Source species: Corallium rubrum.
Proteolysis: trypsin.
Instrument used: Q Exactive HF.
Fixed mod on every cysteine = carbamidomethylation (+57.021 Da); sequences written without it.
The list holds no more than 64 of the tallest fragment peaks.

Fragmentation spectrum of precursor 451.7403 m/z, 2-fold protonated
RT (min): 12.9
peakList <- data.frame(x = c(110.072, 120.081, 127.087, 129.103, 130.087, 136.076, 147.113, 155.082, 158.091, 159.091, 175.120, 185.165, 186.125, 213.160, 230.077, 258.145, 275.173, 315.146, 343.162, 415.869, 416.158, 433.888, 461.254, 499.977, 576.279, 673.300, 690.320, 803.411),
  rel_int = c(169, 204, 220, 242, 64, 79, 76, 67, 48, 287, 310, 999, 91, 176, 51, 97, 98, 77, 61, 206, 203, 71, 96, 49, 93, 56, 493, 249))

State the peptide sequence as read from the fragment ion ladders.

Taking the precursor at m/z 451.7403 with its charge of 2+, we get a neutral mass of 901.466 Da.

We read the y series from the C-terminus, starting from water plus a proton (19.018):
y1 147.113: +128.095 = K
y2 275.173: +128.060 = Q
y3 461.254: +186.081 = W
y4 576.279: +115.025 = D
y5 690.320: +114.041 = N
y6 803.411: +113.091 = L/I
Remainder from the last y ion to MH+: 99.06 = V

We match the spectrum to VLNDWQK, calculated mass 901.466 Da. The masses do not tell L from I, so that choice is not read from the ladders.

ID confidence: very strong, 99%
Labelled peaks:
mz,ion
129.103,y1-H2O
130.087,y1-NH3
147.113,y1
159.091,imm W
185.165,a2
213.160,b2
230.077,internal ND
258.145,y2-NH3
275.173,y2
315.146,internal WQ
343.162,internal LND
416.158,internal NDW
461.254,y3
576.279,y4
673.300,y5-NH3
690.320,y5
803.411,y6